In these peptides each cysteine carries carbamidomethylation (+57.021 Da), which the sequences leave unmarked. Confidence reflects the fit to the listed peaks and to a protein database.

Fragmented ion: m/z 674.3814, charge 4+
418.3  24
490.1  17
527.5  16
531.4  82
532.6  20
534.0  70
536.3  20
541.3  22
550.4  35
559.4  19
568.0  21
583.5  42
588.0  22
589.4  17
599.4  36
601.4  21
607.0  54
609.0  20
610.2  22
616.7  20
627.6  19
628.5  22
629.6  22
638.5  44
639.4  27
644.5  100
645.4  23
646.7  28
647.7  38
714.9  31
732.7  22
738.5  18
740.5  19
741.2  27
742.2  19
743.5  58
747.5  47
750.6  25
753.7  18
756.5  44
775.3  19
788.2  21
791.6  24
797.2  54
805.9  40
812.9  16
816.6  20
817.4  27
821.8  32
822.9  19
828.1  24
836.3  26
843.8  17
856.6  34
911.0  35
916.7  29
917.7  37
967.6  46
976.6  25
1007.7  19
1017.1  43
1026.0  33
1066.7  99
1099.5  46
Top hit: AIIDHISDSFLDTTVPLLVLIEAAK
Reliability: 0.99
PTMs: none
Chemical formula: C124H204N28O38
Monoisotopic mass: 2693.4891 Da
Share of listed intensity explained: 40%
Backbone bonds with an ion: 11 of 24
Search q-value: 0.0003
Measured neutral mass: 2693.496 Da
Order not shown by the fragments: A1-S7, D8-F10, D12-T13, P16-L17, E22-K25
Assignments:
| m/z | ion |
|---|---|
| 418.3 | y4 |
| 531.4 | y5 |
| 532.6 | y5 iso1 |
| 534.0 | y10++ |
| 550.4 | b5 or b10++ |
| 583.5 | y11++ |
| 607.0 | b11++ |
| 644.5 | y6 |
| 714.9 | b13++ |
| 743.5 | y7 |
| 750.6 | b7 |
| 856.6 | y8 |
| 976.6 | b18++ |
| 1017.1 | y19++ or b19-H2O++ |
| 1026.0 | b19++ |
| 1066.7 | y10 |
| 1099.5 | b10 |

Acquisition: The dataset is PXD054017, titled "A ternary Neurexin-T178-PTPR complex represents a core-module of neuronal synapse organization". Organisms in this study: Mus musculus and Rattus norvegicus. Recorded for this sample: material: brain membrane fraction; treatment: affinity purification with anti-CAC1E; method: Orbitrap Elite, CID top10. Protein cleavage by trypsin. Fragmented using CID. Low-resolution MS/MS; allow 0.5 m/z on fragment masses.